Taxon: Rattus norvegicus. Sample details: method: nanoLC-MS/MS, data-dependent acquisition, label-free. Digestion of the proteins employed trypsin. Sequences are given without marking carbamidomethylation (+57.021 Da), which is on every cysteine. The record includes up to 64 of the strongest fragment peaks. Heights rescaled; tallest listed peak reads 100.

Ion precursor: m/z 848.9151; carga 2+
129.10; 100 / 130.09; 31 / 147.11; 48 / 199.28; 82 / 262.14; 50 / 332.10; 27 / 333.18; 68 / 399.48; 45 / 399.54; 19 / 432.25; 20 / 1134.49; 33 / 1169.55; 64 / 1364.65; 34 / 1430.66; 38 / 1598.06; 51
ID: KENGVCTEFSLVADK
Confidence: 0.90
PTMs: only the fixed ones; Bonds covered: 5 of 14; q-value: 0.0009; Source protein: Alpha-2u globulin (Obp3, Q63213); Observed mass: 1695.816 Da
Matched peaks: 129.10 (y1-H2O), 130.09 (y1-NH3), 147.11 (y1), 262.14 (y2), 333.18 (y3), 432.25 (y4), 1134.49 (b10-H2O), 1169.55 (y10), 1364.65 (b12)